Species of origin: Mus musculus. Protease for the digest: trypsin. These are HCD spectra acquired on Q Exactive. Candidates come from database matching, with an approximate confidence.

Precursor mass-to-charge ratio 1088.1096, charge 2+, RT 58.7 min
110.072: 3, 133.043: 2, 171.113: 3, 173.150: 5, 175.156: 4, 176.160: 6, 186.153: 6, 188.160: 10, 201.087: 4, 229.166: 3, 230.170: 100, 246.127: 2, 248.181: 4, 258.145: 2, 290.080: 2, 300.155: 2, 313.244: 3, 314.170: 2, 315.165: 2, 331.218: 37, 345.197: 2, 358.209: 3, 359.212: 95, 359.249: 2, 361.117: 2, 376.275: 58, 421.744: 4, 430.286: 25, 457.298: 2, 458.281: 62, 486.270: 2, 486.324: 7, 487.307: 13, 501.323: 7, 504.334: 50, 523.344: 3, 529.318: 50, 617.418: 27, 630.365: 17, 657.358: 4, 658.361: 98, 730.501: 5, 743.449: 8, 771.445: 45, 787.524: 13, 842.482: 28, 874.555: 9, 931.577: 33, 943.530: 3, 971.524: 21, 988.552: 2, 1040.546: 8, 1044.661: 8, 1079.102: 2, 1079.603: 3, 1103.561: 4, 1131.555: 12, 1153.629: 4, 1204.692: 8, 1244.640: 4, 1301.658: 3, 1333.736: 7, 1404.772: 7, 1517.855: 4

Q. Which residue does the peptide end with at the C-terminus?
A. Lysine, written K.

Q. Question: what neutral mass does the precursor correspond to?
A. Evaluating 2 × (m/z − 1.00728) gives 2174.205 Da.

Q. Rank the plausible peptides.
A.
1) [+229.1629]-EVAELAEC[+57.0215]IGSGLIQK[+229.1629]	very high

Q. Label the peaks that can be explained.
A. 133.04 immonium C(cam) | 171.11 VA internal | 201.09 AE internal | 230.17 cleaved tag | 258.15 IGS internal | 290.08 EC[+57.0215] internal | 300.16 VAE internal | 314.17 AEL internal | 315.17 IGSG internal | 331.22 a1 | 359.21 b1 | 359.25 y1-17 | 361.12 AEC[+57.0215] internal | 376.28 y1 | 430.29 a2 | 458.28 b2 | 486.32 y2-18 | 487.31 y2-17 | 501.32 a3 | 504.33 y2 | 529.32 b3 | 617.42 y3 | 630.37 a4 | 658.36 b4 | 730.50 y4 | 743.45 a5 | 771.45 b5 | 787.52 y5 | 842.48 b6 | 874.56 y6 | 931.58 y7 | 943.53 a7 | 971.52 b7 | 1044.66 y8 | 1079.10 prec-18^2 | 1079.60 prec-17^2 | 1103.56 a8 | 1131.56 b8 | 1204.69 y9 | 1244.64 b9 | 1301.66 b10 | 1333.74 y10 | 1404.77 y11 | 1517.86 y12

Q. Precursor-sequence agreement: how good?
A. Expected m/z 1088.1084; deviation +1.1 ppm.

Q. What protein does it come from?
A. Long-chain-fatty-acid--CoA ligase 1 (Acsl1, P41216), residues 126 to 141.

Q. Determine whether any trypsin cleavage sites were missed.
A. Missed cleavages: none.